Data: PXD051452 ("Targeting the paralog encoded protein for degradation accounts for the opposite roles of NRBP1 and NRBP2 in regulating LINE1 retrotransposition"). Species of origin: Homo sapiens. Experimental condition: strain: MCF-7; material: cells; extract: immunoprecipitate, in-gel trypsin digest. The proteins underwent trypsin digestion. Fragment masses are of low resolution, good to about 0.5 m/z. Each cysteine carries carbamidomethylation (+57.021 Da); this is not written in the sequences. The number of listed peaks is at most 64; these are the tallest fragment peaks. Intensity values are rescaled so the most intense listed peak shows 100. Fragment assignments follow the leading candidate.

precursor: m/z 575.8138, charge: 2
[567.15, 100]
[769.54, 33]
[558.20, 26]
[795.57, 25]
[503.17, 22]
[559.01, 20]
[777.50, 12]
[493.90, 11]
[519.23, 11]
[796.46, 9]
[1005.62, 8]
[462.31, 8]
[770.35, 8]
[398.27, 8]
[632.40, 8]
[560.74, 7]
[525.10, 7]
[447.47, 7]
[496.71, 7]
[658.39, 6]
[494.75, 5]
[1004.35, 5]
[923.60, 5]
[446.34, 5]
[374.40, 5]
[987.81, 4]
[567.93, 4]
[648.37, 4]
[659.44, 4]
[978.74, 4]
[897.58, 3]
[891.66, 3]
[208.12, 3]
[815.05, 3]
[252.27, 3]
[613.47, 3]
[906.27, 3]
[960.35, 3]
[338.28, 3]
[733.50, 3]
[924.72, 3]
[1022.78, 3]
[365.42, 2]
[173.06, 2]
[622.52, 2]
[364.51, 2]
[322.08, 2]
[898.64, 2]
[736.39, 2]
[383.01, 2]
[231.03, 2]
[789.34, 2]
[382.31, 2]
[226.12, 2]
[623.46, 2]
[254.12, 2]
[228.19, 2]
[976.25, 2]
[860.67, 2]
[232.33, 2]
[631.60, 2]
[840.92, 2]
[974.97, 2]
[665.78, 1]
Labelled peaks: 374.40 = y3 +NLK; 632.40 = y5 +EE; 769.54 = y6 +H; 897.58 = y7 +K; 382.31 = b3 +(+26.02)-LNK; 519.23 = b4 +H; 648.37 = b5 +E; 777.50 = b6 +E; 891.66 = b7 +N; 365.42 = b3-NH3; 493.90 = b8-H2O^2+; 226.12 = a2; 503.17 = y4 or b8^2+; 567.15 = p-H2O^2+; 770.35 = y6 isotope; 898.64 = y7 isotope
Candidate: (+26.02)-LNKHEENLK
Assignment confidence: 35%
Close rivals: nothing close